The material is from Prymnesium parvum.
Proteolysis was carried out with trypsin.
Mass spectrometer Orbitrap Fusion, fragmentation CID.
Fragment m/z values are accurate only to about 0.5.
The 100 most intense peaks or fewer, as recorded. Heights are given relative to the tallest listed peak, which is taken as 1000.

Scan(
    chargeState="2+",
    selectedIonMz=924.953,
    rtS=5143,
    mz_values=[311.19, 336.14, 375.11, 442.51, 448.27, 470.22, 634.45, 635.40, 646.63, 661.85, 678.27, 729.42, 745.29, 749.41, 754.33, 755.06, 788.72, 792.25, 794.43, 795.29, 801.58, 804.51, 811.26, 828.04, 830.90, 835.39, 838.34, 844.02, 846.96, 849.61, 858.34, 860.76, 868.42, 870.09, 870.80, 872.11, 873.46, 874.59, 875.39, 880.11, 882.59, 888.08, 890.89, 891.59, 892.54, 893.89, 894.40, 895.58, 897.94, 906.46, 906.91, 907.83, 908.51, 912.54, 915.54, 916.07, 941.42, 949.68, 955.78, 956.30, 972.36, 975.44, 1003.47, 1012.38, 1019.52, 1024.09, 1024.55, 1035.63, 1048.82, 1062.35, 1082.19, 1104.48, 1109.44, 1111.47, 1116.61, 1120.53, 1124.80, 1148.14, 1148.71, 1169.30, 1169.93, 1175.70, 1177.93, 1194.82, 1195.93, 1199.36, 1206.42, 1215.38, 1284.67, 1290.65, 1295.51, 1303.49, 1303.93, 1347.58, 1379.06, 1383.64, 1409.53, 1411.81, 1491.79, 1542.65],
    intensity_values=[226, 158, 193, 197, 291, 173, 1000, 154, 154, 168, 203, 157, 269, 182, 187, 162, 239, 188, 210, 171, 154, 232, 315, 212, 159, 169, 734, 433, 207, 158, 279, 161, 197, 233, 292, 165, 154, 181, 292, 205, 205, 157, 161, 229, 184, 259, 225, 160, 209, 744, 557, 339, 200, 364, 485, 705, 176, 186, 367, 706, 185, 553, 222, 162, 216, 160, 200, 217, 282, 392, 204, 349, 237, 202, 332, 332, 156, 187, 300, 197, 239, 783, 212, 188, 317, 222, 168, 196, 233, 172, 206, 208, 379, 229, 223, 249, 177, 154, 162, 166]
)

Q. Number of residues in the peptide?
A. 17 residues in total.

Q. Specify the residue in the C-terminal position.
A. Residue: lysine (K).

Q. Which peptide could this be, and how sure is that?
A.
1. LDESTQAEEIVSVTEAK	0.99

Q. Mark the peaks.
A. 448.27: y4 | 634.45: y6 +SV | 975.44: y9 +EIV | 1104.48: y10 +E | 1175.70: y11 +A | 1303.93: y12 +Q | 1491.79: y14 +ST | 811.26: y15++ +E | 745.29: b7 | 874.59: b8 +E | 1003.47: b9 +E | 1116.61: b10 +I | 1284.67: b12-H2O | 916.07: precursor-H2O++ | 635.40: y6 isotope

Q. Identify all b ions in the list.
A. b7, b8, b9 and b10.